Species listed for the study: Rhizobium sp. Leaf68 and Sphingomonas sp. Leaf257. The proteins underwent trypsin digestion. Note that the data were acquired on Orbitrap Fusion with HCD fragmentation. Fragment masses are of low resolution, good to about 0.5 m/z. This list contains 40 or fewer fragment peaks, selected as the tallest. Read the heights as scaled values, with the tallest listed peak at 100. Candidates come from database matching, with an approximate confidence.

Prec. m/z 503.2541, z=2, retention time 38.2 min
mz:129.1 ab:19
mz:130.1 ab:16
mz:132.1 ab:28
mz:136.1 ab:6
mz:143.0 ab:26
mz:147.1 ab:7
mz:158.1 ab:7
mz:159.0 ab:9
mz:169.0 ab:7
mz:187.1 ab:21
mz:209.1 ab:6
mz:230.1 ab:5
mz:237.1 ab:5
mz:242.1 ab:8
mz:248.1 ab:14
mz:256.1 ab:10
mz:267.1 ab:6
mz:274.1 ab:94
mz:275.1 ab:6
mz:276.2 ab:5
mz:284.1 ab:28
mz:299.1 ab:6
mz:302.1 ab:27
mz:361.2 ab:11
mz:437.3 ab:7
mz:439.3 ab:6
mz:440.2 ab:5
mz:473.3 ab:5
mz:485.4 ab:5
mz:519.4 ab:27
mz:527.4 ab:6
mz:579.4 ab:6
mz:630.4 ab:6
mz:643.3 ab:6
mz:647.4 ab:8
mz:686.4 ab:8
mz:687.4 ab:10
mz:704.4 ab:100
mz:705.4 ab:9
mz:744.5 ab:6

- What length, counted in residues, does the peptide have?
  Its length is 9 residues.

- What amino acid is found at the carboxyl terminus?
  Lysine, K.

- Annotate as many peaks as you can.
  147.1 (y1 +K) | 248.1 (y2 +T) | 361.2 (y3 +L) | 519.4 (y5 +GT) | 647.4 (y6 +Q) | 704.4 (y7 +G) | 302.1 (b2 +DW) | 129.1 (y1-H2O) | 230.1 (y2-H2O) | 630.4 (y6-NH3) | 686.4 (y7-H2O) | 687.4 (y7-NH3) | 284.1 (b2-H2O) | 274.1 (a2) | 159.0 (imm W) | 705.4 (y7 isotope)

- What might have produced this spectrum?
  DWGQGTLTK
Estimated probability: 99%

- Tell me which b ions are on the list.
  b2.

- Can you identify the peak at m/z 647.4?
  m/z: 647.4 | Ion: y6 | Description: the last 6 residues (QGTLTK), charge 1+

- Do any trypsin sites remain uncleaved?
  Count: 0.